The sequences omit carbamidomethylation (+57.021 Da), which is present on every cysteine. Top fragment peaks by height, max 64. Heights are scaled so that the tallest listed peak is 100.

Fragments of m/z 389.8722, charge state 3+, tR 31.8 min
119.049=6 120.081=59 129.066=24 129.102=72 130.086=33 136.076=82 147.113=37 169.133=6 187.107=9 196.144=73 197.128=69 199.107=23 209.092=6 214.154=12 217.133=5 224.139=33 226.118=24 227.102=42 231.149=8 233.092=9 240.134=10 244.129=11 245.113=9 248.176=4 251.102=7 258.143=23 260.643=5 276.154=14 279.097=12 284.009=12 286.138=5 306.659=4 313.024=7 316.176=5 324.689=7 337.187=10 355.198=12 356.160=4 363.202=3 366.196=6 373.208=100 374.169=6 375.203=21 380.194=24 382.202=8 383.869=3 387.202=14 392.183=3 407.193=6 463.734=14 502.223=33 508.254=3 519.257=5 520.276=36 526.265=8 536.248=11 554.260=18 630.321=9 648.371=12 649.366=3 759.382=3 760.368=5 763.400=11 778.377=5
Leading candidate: QIYDKFPEK (secure, 99%)
Elemental formula: C55H82N12O16
Calculated mass: 1166.5972 Da
Bonds covered: 7 of 8
Fragment ions: 147.113 (y1); 276.154 (y2); 373.208 (y3); 187.107 (y3++); 520.276 (y4); 260.643 (y4++); 648.371 (y5); 324.689 (y5++); 763.400 (y6); 382.202 (y6++); 463.734 (y7++); 129.102 (y1-H2O); 130.086 (y1-NH3); 258.143 (y2-H2O); 355.198 (y3-H2O); 316.176 (y5-NH3++); 224.139 (b2-H2O); 387.202 (b3-H2O); 630.321 (b5-H2O); 778.377 (b6-NH3); 214.154 (a2); 383.869 (parent-H2O+++); 199.107 (PE-CO internal); 209.092 (PE-H2O internal); 227.102 (PE internal); 244.129 (DK internal); 251.102 (YD-CO internal); 279.097 (YD internal); 356.160 (FPE-H2O internal); 374.169 (FPE internal); 392.183 (IYD internal); 407.193 (YDK internal); 554.260 (YDKF internal); 120.081 (immonium F); 136.076 (immonium Y)

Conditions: The sample comes from Homo sapiens. Digestion: trypsin. The spectra were recorded with HCD fragmentation.